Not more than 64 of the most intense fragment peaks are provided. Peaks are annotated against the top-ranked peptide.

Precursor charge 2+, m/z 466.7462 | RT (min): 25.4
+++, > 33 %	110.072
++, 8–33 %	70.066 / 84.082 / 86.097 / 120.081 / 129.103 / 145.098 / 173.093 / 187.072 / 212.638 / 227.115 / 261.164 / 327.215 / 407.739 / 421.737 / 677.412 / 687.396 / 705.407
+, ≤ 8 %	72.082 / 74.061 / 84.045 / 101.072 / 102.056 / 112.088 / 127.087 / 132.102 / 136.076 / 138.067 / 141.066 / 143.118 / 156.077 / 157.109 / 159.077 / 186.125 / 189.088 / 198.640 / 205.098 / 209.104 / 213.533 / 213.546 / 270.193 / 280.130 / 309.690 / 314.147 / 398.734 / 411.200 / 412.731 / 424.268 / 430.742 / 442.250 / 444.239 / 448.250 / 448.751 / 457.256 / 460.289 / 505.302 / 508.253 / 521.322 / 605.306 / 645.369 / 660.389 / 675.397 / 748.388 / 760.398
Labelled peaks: 132.102 (y1 +L) | 460.289 (y4 +TRA) | 645.369 (y6 +GQ) | 760.398 (y7 +D) | 173.093 (b2 +TA) | 74.061 (a1) | 145.098 (a2) | 84.045 (Q-NH3 immonium) | 86.097 (L/I immonium) | 101.072 (Q immonium) | 112.088 (R-NH3 immonium)
Top candidate: TADGQTRAL [probable]
PTMs: none
Formula: C37H65N13O15
Theoretical neutral mass: 931.4723 Da
Mass error: +5.9 ppm
Intensity explained: 15%
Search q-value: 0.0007
Protein match: Chromodomain-helicase-DNA-binding protein 7 (CHD7, Q9P2D1)
Protein's organism: Homo sapiens
Residues the ladder does not order: T1-A2, G4-Q5, T6-A8
Probably mixed in: RLGPPPSHA, 2+, precursor 466.26. Ions: 227.115 (y2) | 270.193 (b2) | 314.147 (y3) | 327.215 (b3) | 411.200 (y4) | 424.268 (b4) | 508.253 (y5) | 521.322 (b5) | 605.306 (y6) | 705.407 (b7)

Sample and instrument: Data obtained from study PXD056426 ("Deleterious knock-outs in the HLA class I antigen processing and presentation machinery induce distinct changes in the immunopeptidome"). In terms of species, the sample is from Homo sapiens. Conditions of this sample: strain: HAP1; material: cultured cells; extract: HLA class I immunopeptides (W6/32 immunoprecipitation). Which protease was used? None; the peptides were measured undigested. Precursors were fragmented using HCD; instrument: Q Exactive HF.